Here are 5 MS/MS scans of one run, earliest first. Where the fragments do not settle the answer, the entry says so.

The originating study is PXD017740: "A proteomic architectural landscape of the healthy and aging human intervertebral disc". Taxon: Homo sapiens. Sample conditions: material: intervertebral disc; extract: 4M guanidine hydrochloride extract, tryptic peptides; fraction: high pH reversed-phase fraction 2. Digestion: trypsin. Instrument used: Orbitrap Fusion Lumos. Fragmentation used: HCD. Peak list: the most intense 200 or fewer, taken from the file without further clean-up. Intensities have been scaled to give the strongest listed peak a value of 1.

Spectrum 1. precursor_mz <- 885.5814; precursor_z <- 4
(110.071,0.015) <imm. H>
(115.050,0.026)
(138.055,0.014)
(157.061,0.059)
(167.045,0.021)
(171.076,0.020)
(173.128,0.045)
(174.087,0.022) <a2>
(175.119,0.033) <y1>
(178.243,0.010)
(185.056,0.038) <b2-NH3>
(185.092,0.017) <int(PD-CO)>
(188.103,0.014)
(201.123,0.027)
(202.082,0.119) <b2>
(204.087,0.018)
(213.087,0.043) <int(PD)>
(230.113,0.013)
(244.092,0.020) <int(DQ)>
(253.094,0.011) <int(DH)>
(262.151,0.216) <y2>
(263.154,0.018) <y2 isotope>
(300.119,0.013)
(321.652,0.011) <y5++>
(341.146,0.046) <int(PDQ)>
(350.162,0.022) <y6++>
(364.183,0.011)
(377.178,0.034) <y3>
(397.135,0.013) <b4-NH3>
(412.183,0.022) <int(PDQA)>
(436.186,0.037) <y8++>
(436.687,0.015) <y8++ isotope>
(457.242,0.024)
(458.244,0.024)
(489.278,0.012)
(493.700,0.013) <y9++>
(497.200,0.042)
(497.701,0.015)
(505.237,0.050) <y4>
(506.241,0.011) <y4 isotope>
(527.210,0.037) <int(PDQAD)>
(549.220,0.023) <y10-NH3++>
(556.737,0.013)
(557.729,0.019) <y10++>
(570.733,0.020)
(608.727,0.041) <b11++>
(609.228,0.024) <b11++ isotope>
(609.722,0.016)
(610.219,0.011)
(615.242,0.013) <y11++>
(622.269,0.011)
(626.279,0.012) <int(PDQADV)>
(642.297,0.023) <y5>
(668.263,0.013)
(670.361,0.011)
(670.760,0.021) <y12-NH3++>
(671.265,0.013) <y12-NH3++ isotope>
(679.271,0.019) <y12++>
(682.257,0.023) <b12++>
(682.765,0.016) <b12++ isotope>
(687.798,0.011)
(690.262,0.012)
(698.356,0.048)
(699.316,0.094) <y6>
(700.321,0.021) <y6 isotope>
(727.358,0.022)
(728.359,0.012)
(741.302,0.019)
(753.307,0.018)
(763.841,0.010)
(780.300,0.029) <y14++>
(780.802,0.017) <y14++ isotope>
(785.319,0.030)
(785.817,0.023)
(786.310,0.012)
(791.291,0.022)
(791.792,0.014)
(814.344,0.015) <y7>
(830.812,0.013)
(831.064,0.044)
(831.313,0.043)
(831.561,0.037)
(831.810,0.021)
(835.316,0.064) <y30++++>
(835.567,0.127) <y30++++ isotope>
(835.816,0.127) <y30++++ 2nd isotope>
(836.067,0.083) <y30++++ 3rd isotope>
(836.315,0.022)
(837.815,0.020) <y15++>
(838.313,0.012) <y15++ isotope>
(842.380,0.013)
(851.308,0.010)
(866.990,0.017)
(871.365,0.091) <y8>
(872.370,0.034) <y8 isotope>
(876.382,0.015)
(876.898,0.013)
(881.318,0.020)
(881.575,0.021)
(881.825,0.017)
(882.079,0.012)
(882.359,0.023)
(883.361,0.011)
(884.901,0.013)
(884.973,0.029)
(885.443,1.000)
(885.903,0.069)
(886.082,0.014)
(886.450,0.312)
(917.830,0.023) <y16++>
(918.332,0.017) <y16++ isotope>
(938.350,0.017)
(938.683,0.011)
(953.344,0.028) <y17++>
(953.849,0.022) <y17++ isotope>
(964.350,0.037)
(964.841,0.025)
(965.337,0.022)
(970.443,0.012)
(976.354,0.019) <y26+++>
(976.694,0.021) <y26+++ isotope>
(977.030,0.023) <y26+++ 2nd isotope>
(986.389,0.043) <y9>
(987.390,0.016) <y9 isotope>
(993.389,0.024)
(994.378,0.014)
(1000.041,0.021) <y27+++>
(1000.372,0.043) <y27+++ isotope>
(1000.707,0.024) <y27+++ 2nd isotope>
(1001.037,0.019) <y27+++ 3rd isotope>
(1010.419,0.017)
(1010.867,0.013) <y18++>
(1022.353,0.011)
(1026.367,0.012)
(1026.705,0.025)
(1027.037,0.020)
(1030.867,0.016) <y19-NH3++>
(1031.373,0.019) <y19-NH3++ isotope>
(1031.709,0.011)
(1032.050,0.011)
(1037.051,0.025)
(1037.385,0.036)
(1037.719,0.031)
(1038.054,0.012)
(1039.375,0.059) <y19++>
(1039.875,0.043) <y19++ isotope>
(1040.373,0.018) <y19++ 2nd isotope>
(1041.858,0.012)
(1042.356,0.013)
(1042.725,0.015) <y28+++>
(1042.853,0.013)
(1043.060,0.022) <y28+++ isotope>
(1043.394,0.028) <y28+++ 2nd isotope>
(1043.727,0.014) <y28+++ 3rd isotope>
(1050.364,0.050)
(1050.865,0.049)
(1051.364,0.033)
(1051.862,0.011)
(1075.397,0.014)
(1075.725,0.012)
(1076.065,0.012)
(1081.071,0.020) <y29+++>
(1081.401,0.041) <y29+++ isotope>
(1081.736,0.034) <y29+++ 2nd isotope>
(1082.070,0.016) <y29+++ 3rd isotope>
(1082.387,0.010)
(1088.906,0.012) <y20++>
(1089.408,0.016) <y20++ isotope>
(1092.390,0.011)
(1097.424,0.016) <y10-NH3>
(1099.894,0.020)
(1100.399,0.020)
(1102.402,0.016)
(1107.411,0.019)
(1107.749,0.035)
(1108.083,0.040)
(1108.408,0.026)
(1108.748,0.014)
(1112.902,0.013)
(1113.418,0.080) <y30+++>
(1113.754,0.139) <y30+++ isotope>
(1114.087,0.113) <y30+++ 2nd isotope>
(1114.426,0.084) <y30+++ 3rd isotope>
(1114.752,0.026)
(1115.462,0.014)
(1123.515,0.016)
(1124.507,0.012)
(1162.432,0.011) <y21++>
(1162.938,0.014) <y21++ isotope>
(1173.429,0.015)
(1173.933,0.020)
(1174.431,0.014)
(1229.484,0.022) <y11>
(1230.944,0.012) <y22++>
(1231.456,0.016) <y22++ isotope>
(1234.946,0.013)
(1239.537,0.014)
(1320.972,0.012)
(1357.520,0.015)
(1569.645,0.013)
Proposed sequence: SNPDQADVDHDFVGDAC(cam)DSDQDQDGDGHQDSR and a sodium ion in place of a proton (+21.982 Da), position not fixed by the fragments
Certainty: 0.90
Also possible: none close
Precursor neutral mass: 3538.296 Da

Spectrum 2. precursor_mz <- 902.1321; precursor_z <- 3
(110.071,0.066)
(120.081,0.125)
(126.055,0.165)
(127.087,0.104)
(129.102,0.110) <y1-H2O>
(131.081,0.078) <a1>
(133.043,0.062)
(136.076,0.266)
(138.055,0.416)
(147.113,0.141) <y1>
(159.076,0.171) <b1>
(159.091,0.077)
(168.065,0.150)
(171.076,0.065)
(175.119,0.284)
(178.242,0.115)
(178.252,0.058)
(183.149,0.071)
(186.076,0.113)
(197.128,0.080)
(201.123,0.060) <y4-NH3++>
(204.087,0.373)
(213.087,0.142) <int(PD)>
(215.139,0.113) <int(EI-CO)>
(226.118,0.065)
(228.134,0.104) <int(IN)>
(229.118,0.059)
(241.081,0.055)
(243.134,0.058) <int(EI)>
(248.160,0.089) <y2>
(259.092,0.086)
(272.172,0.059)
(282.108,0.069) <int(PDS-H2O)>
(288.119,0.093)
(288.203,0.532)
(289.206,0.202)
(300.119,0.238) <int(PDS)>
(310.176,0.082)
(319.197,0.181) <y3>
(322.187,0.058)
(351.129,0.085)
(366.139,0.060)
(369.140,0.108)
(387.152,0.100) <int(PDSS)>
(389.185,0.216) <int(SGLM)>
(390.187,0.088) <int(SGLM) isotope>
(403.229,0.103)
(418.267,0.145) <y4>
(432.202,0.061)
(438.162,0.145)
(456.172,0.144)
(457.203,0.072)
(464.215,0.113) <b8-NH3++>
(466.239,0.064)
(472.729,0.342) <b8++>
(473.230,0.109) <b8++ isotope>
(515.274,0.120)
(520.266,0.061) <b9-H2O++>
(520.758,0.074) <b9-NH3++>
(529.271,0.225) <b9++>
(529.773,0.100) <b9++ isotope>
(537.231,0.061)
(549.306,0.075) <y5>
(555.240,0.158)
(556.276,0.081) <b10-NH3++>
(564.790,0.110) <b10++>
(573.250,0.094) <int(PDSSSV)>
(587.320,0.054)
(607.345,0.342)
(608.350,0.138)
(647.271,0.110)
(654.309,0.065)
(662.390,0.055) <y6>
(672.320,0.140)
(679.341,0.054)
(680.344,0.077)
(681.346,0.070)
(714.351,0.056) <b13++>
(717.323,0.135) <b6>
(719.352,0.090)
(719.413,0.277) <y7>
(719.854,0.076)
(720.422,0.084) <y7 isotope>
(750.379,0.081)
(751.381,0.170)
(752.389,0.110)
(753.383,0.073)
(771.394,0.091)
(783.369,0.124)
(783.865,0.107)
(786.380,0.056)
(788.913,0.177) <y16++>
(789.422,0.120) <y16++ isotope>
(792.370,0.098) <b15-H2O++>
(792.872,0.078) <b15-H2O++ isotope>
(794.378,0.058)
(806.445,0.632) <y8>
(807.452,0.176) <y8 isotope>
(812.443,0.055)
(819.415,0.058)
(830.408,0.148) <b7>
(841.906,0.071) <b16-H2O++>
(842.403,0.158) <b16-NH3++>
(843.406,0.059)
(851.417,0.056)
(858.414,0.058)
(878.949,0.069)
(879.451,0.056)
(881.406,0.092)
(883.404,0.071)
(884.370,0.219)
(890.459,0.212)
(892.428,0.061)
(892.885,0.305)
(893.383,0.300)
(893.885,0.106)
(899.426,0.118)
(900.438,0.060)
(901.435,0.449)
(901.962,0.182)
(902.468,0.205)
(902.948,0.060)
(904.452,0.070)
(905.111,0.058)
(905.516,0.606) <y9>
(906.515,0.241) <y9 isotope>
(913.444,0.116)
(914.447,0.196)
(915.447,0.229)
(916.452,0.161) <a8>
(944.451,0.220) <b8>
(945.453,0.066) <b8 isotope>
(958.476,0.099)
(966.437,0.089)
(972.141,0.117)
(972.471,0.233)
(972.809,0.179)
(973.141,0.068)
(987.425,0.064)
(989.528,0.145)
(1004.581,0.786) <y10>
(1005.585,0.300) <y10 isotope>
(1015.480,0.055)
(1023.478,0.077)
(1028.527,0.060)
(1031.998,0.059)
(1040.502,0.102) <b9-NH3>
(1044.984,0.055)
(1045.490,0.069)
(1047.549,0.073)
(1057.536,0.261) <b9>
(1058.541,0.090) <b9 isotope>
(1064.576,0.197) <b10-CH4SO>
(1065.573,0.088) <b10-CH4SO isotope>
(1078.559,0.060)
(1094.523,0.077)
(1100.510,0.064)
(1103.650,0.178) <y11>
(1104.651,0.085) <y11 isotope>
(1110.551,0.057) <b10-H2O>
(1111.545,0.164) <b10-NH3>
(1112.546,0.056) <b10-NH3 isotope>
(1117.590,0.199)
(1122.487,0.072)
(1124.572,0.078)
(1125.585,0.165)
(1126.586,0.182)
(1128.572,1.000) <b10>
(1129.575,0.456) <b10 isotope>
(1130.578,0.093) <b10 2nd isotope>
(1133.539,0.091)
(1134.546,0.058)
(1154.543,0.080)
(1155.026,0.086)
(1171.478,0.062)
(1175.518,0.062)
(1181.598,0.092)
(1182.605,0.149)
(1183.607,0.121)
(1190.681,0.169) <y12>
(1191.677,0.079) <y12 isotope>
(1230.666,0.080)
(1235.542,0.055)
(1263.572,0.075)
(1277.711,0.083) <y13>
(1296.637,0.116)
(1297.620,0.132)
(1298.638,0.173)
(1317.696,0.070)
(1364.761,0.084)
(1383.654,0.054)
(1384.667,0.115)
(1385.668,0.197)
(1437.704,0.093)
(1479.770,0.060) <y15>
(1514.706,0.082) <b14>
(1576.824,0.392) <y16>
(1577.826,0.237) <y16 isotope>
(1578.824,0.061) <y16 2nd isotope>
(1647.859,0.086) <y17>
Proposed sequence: (cam)-TGPM(ox)KEINLAPDSSSVVVSGLMVATK
Certainty: 0.30
Also possible: TGPM(ox)K(cam)EINLAPDSSSVVVSGLMVATK [0.20]; (cam)-TGP(ox)MKEINLAPDSSSVVVSGLMVATK [0.10]; TGPM(ox)KE(cam)INLAPDSSSVVVSGLMVATK [0.10]
Precursor neutral mass: 2703.374 Da

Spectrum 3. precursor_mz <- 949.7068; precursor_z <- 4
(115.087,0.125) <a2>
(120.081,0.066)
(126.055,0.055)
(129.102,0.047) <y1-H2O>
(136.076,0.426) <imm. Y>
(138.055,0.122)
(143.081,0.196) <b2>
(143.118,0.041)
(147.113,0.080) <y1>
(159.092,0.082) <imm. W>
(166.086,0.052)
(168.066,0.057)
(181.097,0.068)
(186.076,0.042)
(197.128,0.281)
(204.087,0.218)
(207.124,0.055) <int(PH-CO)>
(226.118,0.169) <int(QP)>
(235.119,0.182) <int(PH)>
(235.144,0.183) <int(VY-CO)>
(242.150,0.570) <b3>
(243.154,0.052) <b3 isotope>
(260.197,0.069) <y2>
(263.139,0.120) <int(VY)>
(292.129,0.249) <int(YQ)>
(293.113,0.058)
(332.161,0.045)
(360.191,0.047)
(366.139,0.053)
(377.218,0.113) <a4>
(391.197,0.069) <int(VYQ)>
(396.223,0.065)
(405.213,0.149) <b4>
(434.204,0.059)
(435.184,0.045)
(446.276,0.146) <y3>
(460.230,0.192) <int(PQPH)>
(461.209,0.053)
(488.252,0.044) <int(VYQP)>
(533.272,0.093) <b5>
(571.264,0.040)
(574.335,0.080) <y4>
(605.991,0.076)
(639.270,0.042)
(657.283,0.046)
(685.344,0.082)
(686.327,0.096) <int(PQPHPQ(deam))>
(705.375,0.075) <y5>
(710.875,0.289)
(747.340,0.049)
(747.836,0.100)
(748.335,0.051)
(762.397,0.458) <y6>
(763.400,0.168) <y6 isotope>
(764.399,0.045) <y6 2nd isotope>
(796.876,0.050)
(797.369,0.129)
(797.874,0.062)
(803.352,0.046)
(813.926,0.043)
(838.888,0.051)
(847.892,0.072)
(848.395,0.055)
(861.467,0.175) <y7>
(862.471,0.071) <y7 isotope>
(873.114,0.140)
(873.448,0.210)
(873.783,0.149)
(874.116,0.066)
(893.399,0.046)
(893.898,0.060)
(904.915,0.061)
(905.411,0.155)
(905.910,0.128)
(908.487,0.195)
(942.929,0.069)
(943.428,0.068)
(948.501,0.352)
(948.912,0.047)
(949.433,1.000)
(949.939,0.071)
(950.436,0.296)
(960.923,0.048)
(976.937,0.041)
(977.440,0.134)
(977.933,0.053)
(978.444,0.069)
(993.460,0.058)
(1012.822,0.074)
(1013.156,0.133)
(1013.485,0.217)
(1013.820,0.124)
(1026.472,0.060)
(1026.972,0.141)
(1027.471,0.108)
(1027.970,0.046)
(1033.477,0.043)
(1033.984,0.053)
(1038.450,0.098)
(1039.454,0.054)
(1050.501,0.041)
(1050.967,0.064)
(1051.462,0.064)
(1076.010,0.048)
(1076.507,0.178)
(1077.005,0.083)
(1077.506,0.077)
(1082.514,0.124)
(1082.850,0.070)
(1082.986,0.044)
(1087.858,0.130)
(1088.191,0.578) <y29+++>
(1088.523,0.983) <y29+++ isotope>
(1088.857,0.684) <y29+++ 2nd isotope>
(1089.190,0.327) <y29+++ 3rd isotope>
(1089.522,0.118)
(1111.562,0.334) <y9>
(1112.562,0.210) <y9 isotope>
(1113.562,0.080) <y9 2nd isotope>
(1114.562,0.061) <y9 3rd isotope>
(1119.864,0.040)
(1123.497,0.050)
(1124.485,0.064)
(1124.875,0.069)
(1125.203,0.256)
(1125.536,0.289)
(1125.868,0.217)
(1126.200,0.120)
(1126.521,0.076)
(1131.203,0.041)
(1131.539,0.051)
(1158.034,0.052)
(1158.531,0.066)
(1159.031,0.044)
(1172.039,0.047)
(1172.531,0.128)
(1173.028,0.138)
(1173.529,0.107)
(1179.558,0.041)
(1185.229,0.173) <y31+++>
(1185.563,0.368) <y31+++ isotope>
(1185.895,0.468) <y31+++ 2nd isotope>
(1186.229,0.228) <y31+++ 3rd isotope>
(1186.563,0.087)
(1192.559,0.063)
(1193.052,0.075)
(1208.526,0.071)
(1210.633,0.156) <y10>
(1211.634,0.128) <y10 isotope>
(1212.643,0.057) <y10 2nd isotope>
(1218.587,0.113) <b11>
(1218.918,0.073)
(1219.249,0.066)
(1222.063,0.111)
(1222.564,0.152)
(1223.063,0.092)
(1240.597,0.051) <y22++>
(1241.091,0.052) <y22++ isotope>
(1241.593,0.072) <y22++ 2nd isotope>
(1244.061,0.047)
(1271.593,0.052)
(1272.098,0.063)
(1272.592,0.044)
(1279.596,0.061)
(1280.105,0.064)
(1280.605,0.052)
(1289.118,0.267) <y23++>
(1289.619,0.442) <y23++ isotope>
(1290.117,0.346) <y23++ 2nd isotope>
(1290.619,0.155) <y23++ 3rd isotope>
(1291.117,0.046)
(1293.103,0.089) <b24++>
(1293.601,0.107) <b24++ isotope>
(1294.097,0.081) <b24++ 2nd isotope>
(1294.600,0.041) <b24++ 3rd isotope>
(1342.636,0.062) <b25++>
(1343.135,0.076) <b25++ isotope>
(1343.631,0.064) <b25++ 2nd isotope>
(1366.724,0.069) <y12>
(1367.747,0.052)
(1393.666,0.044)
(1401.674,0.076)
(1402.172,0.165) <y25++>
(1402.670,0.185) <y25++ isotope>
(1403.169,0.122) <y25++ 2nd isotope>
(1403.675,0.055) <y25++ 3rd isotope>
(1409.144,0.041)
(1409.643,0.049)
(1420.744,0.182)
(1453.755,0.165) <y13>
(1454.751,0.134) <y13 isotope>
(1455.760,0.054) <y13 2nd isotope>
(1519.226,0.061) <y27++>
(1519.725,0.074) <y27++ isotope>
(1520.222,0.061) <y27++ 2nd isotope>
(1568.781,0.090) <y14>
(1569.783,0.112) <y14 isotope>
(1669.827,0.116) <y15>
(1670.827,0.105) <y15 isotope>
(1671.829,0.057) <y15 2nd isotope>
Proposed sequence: AAVYQPQPHPQ(deam)PPPYGHC(cam)VTDSGVVYSVGMQWLK picked at isotope +1
Certainty: 0.55
Also possible: AAVYQPQ(deam)PHPQPPPYGHC(cam)VTDSGVVYSVGMQWLK picked at isotope +1 [0.35]
Precursor neutral mass: 3794.798 Da (M+1 peak)

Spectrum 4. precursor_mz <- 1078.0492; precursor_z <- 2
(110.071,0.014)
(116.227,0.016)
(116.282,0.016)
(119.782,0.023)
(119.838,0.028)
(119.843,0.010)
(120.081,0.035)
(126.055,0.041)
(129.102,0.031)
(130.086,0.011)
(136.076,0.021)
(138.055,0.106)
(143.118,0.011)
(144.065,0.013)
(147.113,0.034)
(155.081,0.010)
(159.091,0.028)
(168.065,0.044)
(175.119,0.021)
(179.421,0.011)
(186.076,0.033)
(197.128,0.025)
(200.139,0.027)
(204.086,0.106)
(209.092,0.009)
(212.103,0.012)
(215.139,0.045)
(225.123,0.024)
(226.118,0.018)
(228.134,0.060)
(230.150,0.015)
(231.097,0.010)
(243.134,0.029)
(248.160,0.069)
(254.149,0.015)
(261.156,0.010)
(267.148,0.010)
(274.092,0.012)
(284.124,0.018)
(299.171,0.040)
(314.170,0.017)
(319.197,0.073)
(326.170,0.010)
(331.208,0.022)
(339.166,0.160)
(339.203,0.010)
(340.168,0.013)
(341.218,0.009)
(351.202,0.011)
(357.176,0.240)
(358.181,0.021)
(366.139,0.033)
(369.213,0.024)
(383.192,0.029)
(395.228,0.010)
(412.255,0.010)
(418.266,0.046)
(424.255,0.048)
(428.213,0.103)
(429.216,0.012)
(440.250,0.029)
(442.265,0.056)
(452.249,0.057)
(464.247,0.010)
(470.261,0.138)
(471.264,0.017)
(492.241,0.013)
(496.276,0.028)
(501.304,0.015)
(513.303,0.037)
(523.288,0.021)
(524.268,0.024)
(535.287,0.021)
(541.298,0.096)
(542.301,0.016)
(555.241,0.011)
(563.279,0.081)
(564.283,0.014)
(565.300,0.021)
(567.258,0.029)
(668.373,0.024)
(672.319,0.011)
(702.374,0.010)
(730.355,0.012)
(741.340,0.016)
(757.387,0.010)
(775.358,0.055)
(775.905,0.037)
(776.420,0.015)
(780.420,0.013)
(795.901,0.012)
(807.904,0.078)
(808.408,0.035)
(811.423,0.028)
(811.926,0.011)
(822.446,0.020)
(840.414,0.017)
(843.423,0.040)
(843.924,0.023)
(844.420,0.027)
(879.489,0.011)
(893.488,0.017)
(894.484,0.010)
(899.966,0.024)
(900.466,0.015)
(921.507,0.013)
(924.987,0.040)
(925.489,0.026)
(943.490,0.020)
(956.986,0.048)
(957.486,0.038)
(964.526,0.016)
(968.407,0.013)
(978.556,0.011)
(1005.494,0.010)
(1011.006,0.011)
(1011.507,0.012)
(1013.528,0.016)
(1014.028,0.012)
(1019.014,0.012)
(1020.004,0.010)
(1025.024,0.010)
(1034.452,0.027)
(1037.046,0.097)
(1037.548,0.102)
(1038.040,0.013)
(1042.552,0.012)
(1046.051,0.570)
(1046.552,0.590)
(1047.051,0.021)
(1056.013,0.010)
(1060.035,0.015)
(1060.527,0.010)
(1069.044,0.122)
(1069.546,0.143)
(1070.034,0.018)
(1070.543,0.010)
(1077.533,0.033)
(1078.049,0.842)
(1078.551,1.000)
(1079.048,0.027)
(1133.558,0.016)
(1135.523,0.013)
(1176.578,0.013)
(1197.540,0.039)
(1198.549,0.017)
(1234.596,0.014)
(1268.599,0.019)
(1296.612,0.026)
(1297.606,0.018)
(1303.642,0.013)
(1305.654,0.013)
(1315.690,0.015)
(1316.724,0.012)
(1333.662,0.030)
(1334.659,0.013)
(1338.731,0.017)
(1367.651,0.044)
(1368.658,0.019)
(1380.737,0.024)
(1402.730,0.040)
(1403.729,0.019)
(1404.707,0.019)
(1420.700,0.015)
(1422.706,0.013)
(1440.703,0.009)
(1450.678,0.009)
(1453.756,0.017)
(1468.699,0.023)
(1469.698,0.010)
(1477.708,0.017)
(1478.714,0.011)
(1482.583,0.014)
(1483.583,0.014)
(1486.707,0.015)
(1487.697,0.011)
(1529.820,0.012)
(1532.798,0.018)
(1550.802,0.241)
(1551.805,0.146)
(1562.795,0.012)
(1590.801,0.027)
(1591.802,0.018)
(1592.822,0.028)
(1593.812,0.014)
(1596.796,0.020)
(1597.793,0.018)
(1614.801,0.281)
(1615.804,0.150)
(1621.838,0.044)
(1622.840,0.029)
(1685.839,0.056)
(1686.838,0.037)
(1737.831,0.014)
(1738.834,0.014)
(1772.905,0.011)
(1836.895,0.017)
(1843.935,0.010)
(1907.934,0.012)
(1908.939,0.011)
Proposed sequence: no confident match
Precursor neutral mass: 2154.084 Da

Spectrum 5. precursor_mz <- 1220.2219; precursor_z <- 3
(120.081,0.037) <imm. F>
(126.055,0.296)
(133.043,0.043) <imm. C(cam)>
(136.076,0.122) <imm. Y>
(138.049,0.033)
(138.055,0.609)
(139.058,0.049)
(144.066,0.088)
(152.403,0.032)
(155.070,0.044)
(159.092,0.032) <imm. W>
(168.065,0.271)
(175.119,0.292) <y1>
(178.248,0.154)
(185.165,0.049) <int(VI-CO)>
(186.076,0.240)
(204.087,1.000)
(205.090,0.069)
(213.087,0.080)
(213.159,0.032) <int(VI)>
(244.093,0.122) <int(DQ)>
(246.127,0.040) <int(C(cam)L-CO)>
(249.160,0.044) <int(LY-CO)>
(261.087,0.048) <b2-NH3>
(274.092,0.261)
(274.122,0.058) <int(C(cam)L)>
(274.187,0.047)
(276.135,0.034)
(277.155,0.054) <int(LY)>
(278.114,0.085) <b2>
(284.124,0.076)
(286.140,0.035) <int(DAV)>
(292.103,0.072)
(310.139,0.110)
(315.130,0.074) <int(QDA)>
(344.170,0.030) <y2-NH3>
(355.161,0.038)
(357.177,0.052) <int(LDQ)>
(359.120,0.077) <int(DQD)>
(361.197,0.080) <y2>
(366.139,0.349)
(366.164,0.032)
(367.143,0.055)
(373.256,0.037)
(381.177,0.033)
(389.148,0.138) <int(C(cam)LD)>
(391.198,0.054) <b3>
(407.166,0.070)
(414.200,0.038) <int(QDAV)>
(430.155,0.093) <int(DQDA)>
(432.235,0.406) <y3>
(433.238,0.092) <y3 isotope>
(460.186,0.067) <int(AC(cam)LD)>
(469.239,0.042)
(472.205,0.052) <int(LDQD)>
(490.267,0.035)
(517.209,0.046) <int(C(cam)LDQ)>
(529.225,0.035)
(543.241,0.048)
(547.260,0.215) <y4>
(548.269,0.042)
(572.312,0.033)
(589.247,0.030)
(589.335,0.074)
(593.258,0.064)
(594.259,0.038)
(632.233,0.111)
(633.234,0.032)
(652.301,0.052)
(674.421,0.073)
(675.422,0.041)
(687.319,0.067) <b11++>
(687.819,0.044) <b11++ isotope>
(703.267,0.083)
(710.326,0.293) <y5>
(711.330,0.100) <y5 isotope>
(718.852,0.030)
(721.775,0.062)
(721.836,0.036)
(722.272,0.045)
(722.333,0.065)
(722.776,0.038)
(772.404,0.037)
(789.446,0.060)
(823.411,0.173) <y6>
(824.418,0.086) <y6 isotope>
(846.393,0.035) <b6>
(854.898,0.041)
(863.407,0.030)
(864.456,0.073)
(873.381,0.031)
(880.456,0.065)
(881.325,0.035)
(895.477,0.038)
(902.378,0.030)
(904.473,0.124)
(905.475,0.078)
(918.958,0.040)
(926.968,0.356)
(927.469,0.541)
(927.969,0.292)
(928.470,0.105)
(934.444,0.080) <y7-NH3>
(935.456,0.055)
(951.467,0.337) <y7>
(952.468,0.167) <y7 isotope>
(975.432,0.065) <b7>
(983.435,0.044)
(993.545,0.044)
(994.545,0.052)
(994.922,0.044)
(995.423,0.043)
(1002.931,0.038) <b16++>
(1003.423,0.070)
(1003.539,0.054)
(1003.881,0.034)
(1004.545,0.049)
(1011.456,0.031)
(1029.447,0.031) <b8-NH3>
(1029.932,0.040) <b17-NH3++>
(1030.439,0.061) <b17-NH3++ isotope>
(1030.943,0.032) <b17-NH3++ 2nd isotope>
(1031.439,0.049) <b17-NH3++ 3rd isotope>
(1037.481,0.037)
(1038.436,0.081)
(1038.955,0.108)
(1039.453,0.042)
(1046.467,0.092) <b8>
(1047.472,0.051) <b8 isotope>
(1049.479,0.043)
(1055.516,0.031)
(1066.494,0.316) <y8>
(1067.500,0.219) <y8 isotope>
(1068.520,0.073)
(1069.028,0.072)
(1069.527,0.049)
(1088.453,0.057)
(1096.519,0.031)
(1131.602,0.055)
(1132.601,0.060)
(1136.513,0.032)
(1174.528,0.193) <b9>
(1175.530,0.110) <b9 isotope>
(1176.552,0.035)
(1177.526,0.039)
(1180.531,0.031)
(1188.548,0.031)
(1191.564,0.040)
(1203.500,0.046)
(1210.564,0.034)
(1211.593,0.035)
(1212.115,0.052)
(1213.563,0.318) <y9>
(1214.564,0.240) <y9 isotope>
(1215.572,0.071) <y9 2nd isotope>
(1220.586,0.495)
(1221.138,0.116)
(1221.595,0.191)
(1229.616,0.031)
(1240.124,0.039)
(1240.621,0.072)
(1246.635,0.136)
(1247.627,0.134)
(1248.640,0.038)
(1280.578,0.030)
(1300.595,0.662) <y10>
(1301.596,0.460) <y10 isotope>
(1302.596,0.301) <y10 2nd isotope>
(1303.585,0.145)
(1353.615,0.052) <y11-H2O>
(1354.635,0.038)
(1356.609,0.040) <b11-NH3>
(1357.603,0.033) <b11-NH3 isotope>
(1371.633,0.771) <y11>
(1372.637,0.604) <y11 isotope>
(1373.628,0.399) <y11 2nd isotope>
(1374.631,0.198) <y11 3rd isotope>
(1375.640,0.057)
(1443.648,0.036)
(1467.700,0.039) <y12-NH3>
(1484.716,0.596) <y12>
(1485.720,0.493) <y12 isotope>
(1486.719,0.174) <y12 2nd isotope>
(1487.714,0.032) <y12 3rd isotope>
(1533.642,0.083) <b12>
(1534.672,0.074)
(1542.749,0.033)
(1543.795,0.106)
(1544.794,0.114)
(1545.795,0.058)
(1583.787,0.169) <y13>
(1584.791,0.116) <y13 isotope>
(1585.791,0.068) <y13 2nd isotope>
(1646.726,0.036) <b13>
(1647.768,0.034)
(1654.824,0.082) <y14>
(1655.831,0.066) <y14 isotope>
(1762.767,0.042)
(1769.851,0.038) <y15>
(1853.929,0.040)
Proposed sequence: YNLNFH(cam)EAQQAC(cam)LDQDAVIASFDQLYDAWR
Certainty: 0.65
Also possible: YNLNFHE(cam)AQQAC(cam)LDQDAVIASFDQLYDAWR [0.10]
Precursor neutral mass: 3657.644 Da